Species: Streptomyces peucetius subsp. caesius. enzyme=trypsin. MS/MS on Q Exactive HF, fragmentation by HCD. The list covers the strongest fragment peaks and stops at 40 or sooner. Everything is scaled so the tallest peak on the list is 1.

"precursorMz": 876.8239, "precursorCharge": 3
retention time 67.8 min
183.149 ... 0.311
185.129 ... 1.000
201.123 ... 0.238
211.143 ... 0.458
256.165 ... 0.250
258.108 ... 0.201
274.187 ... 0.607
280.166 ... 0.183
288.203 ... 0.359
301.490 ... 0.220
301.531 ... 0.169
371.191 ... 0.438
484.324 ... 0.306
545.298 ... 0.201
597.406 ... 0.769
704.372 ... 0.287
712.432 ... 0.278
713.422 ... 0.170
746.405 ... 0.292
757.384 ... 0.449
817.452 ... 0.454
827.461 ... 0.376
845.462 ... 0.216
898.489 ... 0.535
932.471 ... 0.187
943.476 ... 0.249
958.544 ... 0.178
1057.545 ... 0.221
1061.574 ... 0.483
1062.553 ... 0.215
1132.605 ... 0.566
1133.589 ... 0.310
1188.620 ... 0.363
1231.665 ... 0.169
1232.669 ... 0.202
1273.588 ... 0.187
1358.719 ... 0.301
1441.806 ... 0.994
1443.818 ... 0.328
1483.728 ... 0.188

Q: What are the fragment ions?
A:
* 274.19 = y_2
* 484.32 = y_4
* 597.41 = y_5
* 712.43 = y_6
* 827.46 = y_7
* 898.49 = y_8
* 1061.57 = y_9
* 1132.61 = y_10
* 1231.67 = y_11
* 1441.81 = y_13
* 185.13 = b_2
* 256.17 = b_3
* 371.19 = b_4
* 183.15 = int(LP-CO)
* 211.14 = int(LP)
* 258.11 = int(AAD)
* 1232.67 = y_11 13C

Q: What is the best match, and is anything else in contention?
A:
#1 LAADPVDALAHLPLVAYADDLPIVR	0.99

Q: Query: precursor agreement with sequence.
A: The theoretical value, m/z 876.8180, yields a relative error of +6.7 ppm.

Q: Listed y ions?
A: y2, y4, y5, y6, y7, y8, y9, y10, y11 and y13.

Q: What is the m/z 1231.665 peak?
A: Identity of m/z 1231.665: y_11 - the last 11 residues (VAYADDLPIVR), charge 1+.

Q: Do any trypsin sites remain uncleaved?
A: No site was missed.